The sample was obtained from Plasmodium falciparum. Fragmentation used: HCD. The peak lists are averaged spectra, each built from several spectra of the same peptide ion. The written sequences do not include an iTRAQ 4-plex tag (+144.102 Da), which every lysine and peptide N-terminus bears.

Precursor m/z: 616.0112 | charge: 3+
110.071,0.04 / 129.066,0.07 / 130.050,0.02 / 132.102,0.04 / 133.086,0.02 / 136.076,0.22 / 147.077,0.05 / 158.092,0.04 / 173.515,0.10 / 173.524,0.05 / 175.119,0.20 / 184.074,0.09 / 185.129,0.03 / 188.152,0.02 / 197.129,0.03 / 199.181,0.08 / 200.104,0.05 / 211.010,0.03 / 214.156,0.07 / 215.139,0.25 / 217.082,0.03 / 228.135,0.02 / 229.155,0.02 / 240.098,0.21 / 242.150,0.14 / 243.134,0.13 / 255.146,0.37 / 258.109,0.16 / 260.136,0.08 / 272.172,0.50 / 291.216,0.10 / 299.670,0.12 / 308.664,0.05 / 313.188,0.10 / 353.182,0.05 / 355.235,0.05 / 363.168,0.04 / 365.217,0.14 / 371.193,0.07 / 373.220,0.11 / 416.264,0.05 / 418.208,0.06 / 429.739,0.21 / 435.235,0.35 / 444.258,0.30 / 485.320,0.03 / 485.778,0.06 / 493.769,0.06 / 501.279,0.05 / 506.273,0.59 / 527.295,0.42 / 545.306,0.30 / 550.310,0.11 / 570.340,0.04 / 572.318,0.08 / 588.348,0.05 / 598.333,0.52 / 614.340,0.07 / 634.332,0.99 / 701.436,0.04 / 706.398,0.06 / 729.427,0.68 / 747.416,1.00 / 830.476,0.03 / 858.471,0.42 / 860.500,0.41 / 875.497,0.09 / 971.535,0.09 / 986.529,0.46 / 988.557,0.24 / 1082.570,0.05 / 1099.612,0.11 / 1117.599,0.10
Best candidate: DLATALEQLLQAYPR
Probability: 99%
Matched intensity: 83% | Cleavages seen: 13 of 14 | Residues whose order the peaks leave open: A5-L6
Peaks accounted for:
y6	747.42
y5	634.33
b6	729.43
y4	506.27
b5-H2O	598.33
y2	272.17
b8	986.53
b7	858.47
b4-H2O	527.30
y7	860.50
y2-NH3	255.15
y3	435.24
b4	545.31
b3	444.26
internal LE-CO	215.14
y8	988.56
imm(Y)	136.08
internal EQ-H2O	240.10
y1	175.12
internal EQ	258.11
internal QL	242.15
internal LE	243.13
b2	373.22
b9	1099.61
internal LQA	313.19
y9	1117.60
y8-NH3	971.54
b1	260.14
internal QL-CO	214.16
internal LEQ	371.19
y3-NH3	418.21
internal QA	200.10
internal LEQ-H2O	353.18
internal QLL	355.24
a3	416.26
a6	701.44
internal QAY	363.17
y1-NH3	158.09
a7	830.48
internal LA	185.13